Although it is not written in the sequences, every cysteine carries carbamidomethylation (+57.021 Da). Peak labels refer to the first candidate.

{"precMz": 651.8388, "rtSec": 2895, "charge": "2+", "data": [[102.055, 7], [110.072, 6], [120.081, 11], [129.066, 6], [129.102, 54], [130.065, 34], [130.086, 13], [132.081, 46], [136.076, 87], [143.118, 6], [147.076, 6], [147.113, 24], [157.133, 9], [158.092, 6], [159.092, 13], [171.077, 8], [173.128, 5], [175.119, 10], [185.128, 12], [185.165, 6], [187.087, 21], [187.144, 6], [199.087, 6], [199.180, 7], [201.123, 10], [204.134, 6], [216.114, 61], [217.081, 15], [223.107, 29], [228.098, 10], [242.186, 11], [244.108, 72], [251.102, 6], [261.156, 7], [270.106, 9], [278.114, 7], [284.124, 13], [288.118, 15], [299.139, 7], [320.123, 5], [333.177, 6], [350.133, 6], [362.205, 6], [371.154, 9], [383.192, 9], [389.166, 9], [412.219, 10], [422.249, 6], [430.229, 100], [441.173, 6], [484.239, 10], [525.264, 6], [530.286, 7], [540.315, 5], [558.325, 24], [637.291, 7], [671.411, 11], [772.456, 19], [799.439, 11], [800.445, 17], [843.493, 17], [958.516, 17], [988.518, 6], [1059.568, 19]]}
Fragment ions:
- 147.11: y1 +K
- 333.18: y3 +GE
- 430.23: y4 +P
- 558.33: y5 +K
- 671.41: y6 +L
- 772.46: y7 +T
- 843.49: y8 +A
- 422.25: y8²⁺
- 958.52: y9 +D
- 1059.57: y10 +T
- 530.29: y10²⁺
- 244.11: b2 +GW
- 129.10: y1-H2O
- 130.09: y1-NH3
- 412.22: y4-H2O
- 540.32: y5-H2O
- 216.11: a2
- 217.08: int. TD
- 242.19: int. LK
- 270.11: int. TDA-H2O
- 284.12: int. PGE
- 288.12: int. TDA
- 389.17: int. TDAT
- 102.06: imm(E)
- 159.09: imm(W)
Candidate: GWTDATLKPGEK
Confidence in the match: 99%
PTMs: none
Monoisotopic mass: 1301.6616 Da
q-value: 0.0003
Order not fixed by the main ion series: G1-W2, G10-E11

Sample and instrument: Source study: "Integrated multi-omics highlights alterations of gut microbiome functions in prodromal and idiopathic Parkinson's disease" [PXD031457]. Conditions of this sample: organism: human gut metagenome; material: feces. Peptides were produced with trypsin as the protease. The mass spectrometer was Q Exactive HF.